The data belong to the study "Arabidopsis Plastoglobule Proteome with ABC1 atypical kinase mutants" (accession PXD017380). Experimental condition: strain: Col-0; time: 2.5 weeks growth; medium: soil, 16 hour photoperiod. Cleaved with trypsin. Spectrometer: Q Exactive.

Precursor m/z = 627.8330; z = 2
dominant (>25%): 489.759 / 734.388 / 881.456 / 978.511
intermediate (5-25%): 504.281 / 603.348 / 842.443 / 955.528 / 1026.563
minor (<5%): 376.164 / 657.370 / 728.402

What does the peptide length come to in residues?
Length: 10 residues.

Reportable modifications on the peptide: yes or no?
Negative.

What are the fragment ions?
y4 504.281
y5 603.348
y6 734.388
y7 881.456
y8 978.511
y8^2 489.759

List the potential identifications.
IYPFMVELSR (confidence 0.99)